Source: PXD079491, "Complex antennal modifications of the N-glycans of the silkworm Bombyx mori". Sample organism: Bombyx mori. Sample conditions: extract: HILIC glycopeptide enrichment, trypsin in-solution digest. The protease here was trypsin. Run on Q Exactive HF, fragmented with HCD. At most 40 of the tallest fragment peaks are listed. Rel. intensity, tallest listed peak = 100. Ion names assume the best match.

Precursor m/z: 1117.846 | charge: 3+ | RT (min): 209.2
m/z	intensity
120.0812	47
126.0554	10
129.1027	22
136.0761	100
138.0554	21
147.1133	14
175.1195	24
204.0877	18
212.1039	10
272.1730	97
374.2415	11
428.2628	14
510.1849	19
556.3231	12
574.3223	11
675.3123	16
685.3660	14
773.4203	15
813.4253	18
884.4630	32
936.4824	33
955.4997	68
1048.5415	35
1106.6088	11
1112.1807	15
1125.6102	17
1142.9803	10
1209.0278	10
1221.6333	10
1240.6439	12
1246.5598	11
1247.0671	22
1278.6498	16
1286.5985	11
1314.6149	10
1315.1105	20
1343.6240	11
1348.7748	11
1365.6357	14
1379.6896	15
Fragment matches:
- immonium Y, 136.0761
- y2, 272.1730
- y9, 955.4997
- immonium F, 120.0812
- y8, 884.4630
- y1, 175.1195
- y7, 813.4253
- y11, 1125.6102
- b6, 675.3123
- p-NH3³⁺, 1112.1807
- y4, 428.2628
- y6, 685.3660
- y5, 556.3231
- internal-NP, 212.1039
- y12-H2O, 1221.6333
Putative peptide: FGNEINPDGSYTYFYETNNGIAAQEQGVPR
Reliability: 90%
Modified residues: none
Formula: C148H211N39O51
Monoisotopic mass: 3350.5116 Da
Explained intensity: 56%
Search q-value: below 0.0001
Protein: Larval cuticle protein LCP-22 (LCP22, O02388)
Position in protein: 75-104
Species: Bombyx mori
Observed mass: 3350.516 Da
Order not fixed by the main ion series: F1-N6, P7-N19, G20-I21, G27-V28